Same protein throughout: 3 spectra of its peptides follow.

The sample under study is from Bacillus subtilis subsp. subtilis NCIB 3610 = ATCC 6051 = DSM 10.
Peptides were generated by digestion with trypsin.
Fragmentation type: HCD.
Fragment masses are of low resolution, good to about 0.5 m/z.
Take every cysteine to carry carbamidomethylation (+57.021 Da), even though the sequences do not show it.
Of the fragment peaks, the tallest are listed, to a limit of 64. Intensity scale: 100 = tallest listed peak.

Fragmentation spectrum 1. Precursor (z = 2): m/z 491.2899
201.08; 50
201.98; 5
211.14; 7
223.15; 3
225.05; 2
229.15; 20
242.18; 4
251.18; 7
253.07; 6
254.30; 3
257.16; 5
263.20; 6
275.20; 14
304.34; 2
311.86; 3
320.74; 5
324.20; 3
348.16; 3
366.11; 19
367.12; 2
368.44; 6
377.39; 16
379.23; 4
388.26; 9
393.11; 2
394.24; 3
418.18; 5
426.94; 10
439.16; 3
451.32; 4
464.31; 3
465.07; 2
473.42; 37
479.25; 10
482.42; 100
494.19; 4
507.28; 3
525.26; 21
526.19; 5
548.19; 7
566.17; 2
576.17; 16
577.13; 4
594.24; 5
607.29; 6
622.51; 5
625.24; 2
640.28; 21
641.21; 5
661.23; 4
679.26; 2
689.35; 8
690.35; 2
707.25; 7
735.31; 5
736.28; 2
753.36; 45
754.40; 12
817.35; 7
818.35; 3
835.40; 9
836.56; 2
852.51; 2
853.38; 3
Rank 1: EVLDHLKK, 99%
Fragment assignments: 275.20 is y2 | 388.26 is y3 | 525.26 is y4 | 640.28 is y5 | 753.36 is y6 | 377.39 is y6²⁺ | 852.51 is y7 | 426.94 is y7²⁺ | 229.15 is b2 | 594.24 is b5 | 707.25 is b6 | 835.40 is b7 | 257.16 is y2-H2O | 507.28 is y4-H2O | 211.14 is b2-H2O | 324.20 is b3-H2O | 439.16 is b4-H2O | 576.17 is b5-H2O | 689.35 is b6-H2O | 817.35 is b7-H2O | 201.08 is a2 | 679.26 is a6 | 482.42 is p-H2O²⁺ | 526.19 is y4+i | 577.13 is b5-H2O+i | 641.21 is y5+i | 690.35 is b6-H2O+i | 754.40 is y6+i | 836.56 is b7+i

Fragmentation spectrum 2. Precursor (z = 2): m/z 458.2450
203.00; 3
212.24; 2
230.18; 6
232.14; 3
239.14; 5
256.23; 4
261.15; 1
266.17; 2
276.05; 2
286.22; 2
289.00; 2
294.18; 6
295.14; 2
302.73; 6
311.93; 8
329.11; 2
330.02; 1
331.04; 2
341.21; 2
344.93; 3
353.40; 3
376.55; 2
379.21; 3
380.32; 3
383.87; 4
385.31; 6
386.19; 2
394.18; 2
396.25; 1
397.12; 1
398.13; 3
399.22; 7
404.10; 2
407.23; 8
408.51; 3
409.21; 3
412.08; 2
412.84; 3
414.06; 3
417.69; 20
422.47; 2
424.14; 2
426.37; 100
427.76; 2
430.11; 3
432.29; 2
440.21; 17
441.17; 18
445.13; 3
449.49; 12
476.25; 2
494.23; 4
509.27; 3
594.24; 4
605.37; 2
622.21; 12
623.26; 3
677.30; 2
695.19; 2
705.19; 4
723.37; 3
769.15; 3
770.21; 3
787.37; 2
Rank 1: RHLSQM(+15.99)K, 99%
Fragment assignments: 509.27 is y4 | 407.23 is b3 | 494.23 is b4 | 379.21 is a3 | 311.93 is y5²⁺ or b5²⁺ | 622.21 is y5 or b5 | 449.49 is p-H2O²⁺

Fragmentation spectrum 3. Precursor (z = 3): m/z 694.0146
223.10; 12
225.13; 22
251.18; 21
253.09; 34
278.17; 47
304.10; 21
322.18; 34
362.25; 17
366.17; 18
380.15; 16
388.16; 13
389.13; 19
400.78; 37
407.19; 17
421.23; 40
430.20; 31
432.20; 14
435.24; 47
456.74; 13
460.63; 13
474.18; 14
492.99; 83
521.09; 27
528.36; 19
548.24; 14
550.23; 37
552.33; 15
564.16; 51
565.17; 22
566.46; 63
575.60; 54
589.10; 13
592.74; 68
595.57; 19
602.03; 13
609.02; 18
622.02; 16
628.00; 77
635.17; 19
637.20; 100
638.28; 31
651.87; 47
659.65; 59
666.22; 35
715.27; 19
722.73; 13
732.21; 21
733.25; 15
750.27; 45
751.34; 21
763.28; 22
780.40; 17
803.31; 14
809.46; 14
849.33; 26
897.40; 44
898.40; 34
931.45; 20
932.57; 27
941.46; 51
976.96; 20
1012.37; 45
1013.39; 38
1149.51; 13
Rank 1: KAPSHLEPAHDFISGSQMK, 99%
Fragment assignments: 278.17 is y2 | 550.23 is y5 | 637.20 is y6 | 750.27 is y7 | 897.40 is y8 | 1012.37 is y9 | 1149.51 is y10 | 575.60 is y10²⁺ | 659.65 is y12²⁺ | 780.40 is y14²⁺ | 849.33 is y15²⁺ | 976.96 is y18²⁺ | 763.28 is b7 | 931.45 is b9 | 592.74 is b11²⁺ | 666.22 is b12²⁺ | 388.16 is y3-H2O | 389.13 is y3-NH3 | 366.17 is b4-H2O | 638.28 is y6+i | 751.34 is y7+i

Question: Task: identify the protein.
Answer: Uncharacterized protein YuaE (yuaE, O32078).

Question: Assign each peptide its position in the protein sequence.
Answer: EVLDHLKK (36-43), KAPSHLEPAHDFISGSQMK (80-98), RHLSQMK (147-153).

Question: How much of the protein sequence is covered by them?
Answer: 21%, that is 34 of 162 residues.